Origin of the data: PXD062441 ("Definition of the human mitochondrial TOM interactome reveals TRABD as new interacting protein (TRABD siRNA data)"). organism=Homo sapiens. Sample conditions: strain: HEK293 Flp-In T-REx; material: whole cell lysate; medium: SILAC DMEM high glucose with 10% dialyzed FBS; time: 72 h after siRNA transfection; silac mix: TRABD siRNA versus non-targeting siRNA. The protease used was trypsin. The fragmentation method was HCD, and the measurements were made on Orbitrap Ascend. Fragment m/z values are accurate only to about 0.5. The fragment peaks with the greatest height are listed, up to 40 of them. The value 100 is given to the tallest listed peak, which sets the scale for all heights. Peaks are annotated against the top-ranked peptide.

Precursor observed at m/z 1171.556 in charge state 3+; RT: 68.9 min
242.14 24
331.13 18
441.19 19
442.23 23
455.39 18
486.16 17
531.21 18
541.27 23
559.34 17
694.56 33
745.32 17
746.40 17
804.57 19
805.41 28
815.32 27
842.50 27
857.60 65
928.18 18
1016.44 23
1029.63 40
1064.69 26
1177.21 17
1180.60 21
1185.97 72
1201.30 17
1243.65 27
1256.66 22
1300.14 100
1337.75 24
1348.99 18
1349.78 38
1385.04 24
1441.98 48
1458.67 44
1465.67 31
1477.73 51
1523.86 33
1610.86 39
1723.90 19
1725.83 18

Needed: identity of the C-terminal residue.
Arginine, R.

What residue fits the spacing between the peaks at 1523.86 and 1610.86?
With a residue mass of 87.03, serine (S) matches the gap of 87.00.

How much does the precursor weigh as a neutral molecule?
Using (m/z − 1.00728) × 3, the mass is 3511.646 Da.

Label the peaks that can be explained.
694.56 [y6] | 857.60 [y7] | 1029.63 [y9] | 1337.75 [y12] | 1523.86 [y14] | 1610.86 [y15] | 1723.90 [y16] | 928.18 [y17(2+)] | 1064.69 [y19(2+)] | 1185.97 [y22(2+)] | 1243.65 [y23(2+)] | 1300.14 [y24(2+)] | 1349.78 [y25(2+)] | 1385.04 [y26(2+)] | 1441.98 [y27(2+)] | 1477.73 [y28(2+)] | 559.34 [b6] | 815.32 [b9] | 1458.67 [b29(2+)] | 1177.21 [y22-H2O(2+)] | 442.23 [b5-H2O] | 541.27 [b6-H2O] | 531.21 [a6]

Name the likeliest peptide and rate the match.
AEGSDVANAVLDGADC[Carbamidomethyl]IMLSGETAK[Label:13C(6)15N(2)]GDYPLEAVR[Label:13C(6)15N(4)] [very high]

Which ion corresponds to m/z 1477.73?
m/z 1477.73 corresponds to y28(2+), i.e. the last 28 residues (ANAVLDGADCIMLSGETAKGDYPLEAVR), charge 2+.

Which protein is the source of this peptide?
Pyruvate kinase PKM (PKM, P14618), residues 343 to 376.

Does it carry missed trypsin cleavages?
Zero.